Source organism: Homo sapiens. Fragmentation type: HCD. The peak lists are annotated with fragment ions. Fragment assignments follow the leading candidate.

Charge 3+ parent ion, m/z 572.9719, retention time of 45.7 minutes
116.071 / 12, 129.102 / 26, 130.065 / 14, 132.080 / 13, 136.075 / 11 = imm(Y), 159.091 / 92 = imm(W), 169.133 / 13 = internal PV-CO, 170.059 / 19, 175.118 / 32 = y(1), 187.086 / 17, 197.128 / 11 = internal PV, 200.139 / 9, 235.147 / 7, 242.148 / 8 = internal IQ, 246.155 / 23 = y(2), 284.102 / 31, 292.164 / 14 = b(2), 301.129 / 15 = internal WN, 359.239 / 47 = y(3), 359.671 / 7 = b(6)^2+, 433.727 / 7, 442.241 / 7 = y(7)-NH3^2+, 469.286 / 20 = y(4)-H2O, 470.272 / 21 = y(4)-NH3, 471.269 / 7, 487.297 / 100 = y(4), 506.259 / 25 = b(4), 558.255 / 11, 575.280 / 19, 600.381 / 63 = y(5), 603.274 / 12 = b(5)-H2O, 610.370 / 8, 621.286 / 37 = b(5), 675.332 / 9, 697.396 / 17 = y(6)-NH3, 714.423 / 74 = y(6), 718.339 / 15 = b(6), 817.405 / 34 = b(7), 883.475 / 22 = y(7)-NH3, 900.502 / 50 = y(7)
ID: YKVDDPVWNIQIAR
Match confidence: 99%
Mods: none | Elemental formula: C79H121N21O22 | Calculated mass: 1715.8995 Da | From protein: CST complex subunit STN1 (STN1, Q9H668) | Protein positions: 153-166